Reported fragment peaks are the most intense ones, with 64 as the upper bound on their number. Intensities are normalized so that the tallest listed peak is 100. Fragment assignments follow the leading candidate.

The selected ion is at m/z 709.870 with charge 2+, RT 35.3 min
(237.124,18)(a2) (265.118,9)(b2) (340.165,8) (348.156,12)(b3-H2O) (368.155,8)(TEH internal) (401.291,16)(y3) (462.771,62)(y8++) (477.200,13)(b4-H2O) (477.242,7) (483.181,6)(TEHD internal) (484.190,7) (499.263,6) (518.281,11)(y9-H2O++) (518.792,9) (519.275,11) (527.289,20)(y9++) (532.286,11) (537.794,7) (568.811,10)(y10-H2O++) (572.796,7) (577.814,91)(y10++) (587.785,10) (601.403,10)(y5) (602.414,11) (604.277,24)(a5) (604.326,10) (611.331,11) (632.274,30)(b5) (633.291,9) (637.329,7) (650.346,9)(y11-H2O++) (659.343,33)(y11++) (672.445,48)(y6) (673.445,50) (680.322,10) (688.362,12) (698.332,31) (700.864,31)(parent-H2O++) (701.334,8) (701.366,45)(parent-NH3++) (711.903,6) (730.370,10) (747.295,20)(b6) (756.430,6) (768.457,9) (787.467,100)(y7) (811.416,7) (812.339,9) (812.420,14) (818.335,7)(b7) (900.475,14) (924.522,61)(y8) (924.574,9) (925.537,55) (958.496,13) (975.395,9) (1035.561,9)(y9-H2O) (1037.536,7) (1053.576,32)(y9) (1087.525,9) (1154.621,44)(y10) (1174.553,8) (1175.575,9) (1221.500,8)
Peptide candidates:
* TYTEHDASLIIR - very high
Modifications: none
Share of listed intensity explained: 64%
Backbone bonds with an ion: 8 of 11
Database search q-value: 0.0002

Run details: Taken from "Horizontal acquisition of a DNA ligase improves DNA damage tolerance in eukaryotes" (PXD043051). The analysed material came from Adineta vaga. Proteins were subjected to digestion with trypsin. The instrument was timsTOF Pro.